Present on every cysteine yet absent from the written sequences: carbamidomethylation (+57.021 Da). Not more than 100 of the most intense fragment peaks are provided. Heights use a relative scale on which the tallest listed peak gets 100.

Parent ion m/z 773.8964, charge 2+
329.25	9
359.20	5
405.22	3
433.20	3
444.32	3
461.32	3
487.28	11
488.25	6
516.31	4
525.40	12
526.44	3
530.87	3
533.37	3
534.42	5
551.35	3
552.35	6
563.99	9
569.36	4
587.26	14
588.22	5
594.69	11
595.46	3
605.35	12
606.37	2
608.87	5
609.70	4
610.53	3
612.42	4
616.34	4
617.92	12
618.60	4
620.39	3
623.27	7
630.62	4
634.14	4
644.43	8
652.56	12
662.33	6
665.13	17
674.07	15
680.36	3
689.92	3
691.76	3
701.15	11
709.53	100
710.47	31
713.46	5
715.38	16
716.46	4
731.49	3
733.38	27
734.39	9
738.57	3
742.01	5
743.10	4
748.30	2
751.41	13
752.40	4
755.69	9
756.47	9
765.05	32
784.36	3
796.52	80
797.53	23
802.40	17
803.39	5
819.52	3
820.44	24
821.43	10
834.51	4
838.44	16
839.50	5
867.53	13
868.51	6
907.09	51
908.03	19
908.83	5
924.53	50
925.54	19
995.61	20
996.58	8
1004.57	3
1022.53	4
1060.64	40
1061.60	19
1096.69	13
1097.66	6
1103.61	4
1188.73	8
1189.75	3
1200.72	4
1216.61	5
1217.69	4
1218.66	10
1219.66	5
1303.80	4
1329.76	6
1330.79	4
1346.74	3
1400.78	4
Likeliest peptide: TVSYTAGASPSPVGPR (99%)
Molecular formula: C67H107N19O23
Error: -0.3 ppm
Explained intensity: 59%
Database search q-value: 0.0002
Protein match: 3'-5' exonuclease domain-containing protein (CHLRE_02g083900v5, A0A2K3E0R8)
Residues: 793-808
Peak identities: 329.25 y3+; 525.40 y5+; 612.42 y6+; 709.53 y7+; 796.52 y8+; 867.53 y9+; 924.53 y10+; 995.61 y11+; 1096.69 y12+; 1346.74 y14+; 674.07 y14++; 552.35 b5+; 680.36 b7+; 751.41 b8+; 838.44 b9+; 1022.53 b11+; 1218.66 b13+; 1329.76 y14-NH3+; 665.13 y14-H2O++; 433.20 b4-H2O+; 605.35 b6-H2O+; 662.33 b7-H2O+; 733.38 b8-H2O+; 820.44 b9-H2O+; 1004.57 b11-H2O+; 1200.72 b13-H2O+; 765.05 parent-H2O++; 526.44 y5+ 13C; 710.47 y7+ 13C; 734.39 b8-H2O+ 13C; 752.40 b8+ 13C; 797.53 y8+ 13C; 821.43 b9-H2O+ 13C; 839.50 b9+ 13C; 868.51 y9+ 13C; 925.54 y10+ 13C; 996.58 y11+ 13C; 1097.66 y12+ 13C; 1219.66 b13+ 13C; 1330.79 y14-NH3+ 13C

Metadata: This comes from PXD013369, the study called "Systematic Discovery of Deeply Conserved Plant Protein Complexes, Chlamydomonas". The sample is from Chlamydomonas reinhardtii. Conditions of this sample: run type: fraction series; strain: UTEX 2337 (cell wall-less); material: whole cells; extract: nuclear extract (CelLytic PN kit); method: size exclusion fractionation (BioSep-SEC-s4000), Orbitrap Fusion; fraction: 27. Digestion protease: trypsin. Expect fragment mass errors of up to 0.5 m/z.